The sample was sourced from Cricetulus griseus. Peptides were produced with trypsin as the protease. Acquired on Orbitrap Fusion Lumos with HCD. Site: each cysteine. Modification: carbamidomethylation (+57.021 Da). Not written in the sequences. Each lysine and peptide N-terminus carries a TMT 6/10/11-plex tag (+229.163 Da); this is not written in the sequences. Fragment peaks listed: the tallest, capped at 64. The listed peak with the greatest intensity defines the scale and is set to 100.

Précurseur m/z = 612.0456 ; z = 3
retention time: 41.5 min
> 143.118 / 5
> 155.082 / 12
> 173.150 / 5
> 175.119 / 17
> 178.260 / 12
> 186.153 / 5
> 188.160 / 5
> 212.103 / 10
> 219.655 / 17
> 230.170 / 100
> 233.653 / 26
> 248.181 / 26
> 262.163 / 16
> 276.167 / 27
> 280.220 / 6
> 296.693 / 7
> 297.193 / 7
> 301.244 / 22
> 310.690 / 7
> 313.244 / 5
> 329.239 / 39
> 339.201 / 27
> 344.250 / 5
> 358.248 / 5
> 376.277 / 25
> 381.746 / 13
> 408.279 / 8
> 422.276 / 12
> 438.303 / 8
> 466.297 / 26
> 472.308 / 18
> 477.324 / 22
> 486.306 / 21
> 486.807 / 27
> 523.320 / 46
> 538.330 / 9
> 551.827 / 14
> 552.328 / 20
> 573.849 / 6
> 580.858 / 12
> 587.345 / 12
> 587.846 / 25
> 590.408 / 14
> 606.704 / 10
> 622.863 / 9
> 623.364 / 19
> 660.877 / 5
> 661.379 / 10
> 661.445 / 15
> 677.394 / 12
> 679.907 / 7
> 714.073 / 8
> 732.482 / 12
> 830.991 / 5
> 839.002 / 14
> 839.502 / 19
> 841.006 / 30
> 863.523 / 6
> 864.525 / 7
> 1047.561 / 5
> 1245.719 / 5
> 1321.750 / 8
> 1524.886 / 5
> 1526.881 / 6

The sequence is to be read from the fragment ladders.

A precursor at m/z 612.0456 with charge 3+ means a neutral mass of 1833.115 Da.

Starting from water plus a proton (19.018), the y series reads from the C-terminus:
y1 376.277: +357.259 = K(+229.16)
y2 477.324: +101.047 = T
y3 590.408: +113.084 = L/I
y4 661.445: +71.037 = A
y5 732.482: +71.037 = A
y6 863.523: +131.041 = M
From the last y ion up to MH+: 970.60 = a gap, not read here

These singly charged ions give only part of the sequence: (970.60 Da)MAALTK. Mass does not tell L from I, so L stands for either.

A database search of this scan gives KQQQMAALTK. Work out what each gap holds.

970.60 Da is (+229.16)-K(+229.16)QQQ, whose residues add up to 970.597.
Its calculated mass is 1833.111 Da, and the precursor gives 1833.115.

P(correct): 99%
Marked peaks: 376.277: y1 +K, 477.324: y2 +T, 590.408: y3 +L, 661.445: y4 +A, 732.482: y5 +A, 863.523: y6 +M, 358.248: b2²⁺ +KQ, 422.276: b3²⁺ +Q, 486.306: b4²⁺ +Q, 551.827: b5²⁺ +M, 587.345: b6²⁺ +A, 622.863: b7²⁺ +A, 230.170: tag ion